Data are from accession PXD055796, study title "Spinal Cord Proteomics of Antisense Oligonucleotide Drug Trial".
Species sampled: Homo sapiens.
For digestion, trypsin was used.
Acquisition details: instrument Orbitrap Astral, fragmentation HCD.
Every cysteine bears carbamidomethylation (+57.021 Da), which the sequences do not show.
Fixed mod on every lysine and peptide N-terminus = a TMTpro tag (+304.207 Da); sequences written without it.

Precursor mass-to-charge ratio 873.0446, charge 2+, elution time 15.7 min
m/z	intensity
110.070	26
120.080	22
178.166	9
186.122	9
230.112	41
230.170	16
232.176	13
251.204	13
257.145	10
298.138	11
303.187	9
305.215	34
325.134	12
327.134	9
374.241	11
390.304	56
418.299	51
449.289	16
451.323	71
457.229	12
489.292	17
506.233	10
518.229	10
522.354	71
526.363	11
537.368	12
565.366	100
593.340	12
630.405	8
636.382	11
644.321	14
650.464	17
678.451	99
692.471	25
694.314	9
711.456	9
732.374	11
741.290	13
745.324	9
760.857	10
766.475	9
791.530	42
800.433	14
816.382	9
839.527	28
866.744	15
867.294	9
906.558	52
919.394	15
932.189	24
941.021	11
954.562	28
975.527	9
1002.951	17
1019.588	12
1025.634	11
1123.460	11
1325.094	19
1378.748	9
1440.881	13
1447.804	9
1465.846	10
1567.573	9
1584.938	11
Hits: {"LFLIDFGLAK": "99%"}
Modifications: only the fixed ones
Error: -2.2 ppm
Bond coverage: 8 of 9
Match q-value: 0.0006
Precursor neutral mass: 1744.075 Da
Annotation:
mz,ion
120.080,Imm-F
305.215,intact tag
374.241,internal FLI
390.304,a(1)
418.299,b(1)
451.323,y(1)
522.354,y(2)
537.368,a(2)
565.366,b(2)
650.464,a(3)
678.451,b(3)
692.471,y(4)
791.530,b(4)
839.527,y(5)
906.558,b(5)
954.562,y(6)